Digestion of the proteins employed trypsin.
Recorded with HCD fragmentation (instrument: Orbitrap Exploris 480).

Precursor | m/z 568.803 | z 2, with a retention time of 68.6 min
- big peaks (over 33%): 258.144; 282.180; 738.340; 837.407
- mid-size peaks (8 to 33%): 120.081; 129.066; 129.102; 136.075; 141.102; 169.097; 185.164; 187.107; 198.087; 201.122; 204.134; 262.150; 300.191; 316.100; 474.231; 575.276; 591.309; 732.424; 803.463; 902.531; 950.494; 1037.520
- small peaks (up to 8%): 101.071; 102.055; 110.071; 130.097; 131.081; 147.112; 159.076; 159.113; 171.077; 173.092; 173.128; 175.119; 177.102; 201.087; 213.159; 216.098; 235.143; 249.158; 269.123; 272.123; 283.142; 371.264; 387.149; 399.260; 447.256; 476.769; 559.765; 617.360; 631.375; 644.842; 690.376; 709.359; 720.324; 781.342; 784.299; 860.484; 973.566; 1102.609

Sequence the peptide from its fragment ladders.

The precursor has m/z 568.803 and charge 2+, which gives a neutral mass of 1135.591 Da.

y series, read from the C-terminus, starting from water plus a proton (19.018):
y1 175.119: +156.101 = R
y2 262.150: +87.031 = S
y4 474.231: +212.081 = a gap that could be D + P
y5 575.276: +101.045 = T
y6 738.340: +163.064 = Y
y7 837.407: +99.067 = V
y8 950.494: +113.087 = L/I
y9 1037.520: +87.026 = S
Between the last y ion and the whole peptide (MH+): 99.08 = V

Reading the b ions from the N-terminus, with a proton (1.007) as the start:
b2 187.107: +186.100 = a gap that could be S + V
b3 300.191: +113.084 = L/I
b4 399.260: +99.069 = V

So far the sequence reads VSLVYT[gap 212.081]SR, with masses in place of the unread parts. Any L could be I.

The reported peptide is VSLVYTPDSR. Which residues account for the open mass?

PD weighs 212.080, for the gap of 212.081.
The whole peptide comes to 1135.587 Da, against 1135.591 measured.

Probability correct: 99%
Fragment annotation: 136.075 -> Imm-Y, 159.113 -> a2, 169.097 -> b2-H2O, 173.128 -> internal SL-CO, 175.119 -> y1, 185.164 -> internal LV-CO, 187.107 -> b2, 201.122 -> internal SL, 213.159 -> internal LV, 262.150 -> y2, 282.180 -> b3-H2O, 300.191 -> b3, 371.264 -> a4, 399.260 -> b4, 474.231 -> y4, 575.276 -> y5, 720.324 -> y6-H2O, 738.340 -> y6, 837.407 -> y7, 950.494 -> y8, 1037.520 -> y9
Probable co-eluting peptide: AGSAEDAEAVATALKDGK/3 at m/z 568.62, with 129.066 -> b2, 147.112 -> y1, 204.134 -> y2, 216.098 -> b3, 447.256 -> y4, 631.375 -> y6, 732.424 -> y7, 803.463 -> y8, 902.531 -> y9, 973.566 -> y10, 1102.609 -> y11